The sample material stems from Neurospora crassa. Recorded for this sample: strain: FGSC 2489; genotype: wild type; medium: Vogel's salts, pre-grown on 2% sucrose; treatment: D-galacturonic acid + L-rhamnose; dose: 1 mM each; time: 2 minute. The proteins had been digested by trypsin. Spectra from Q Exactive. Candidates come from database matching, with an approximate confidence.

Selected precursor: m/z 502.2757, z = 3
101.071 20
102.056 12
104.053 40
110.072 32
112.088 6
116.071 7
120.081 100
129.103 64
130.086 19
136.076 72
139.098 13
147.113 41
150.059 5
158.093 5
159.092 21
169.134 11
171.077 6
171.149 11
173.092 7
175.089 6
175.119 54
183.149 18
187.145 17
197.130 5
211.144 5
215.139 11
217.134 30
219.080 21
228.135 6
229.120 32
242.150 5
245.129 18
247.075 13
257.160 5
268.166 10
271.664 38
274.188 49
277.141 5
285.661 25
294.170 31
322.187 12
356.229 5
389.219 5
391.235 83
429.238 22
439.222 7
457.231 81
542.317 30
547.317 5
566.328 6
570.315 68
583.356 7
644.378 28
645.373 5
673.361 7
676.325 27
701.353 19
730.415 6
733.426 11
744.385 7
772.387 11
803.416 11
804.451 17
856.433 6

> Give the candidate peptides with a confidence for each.
RHYLMATLQPFK
Probability correct: 0.99
Close rivals: none

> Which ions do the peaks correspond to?
101.071: imm(Q); 104.053: imm(M); 110.072: imm(H); 112.088: imm(R-NH3); 120.081: imm(F); 129.103: y1-H2O; 130.086: y1-NH3; 136.076: imm(Y); 147.113: y1; 173.092: int(AT); 187.145: int(TL-CO); 197.130: int(TL-H2O); 215.139: int(TL); 217.134: int(PF-CO); 229.120: b3^2+; 242.150: int(LQ); 245.129: int(PF); 277.141: b2-NH3; 285.661: b4^2+; 294.170: b2; 391.235: y3; 429.238: a3; 439.222: b3-H2O; 457.231: b3; 542.317: a4; 570.315: b4; 673.361: a5; 701.353: b5; 733.426: y6; 772.387: b6

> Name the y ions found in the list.
y1, y3 and y6.

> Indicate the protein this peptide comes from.
Hsp70-like protein (NCU00573, Q7SF77), residues 597 to 608.

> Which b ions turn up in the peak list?
b2, b3, b4, b5 and b6.

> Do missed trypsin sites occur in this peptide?
After R1; 1 in total.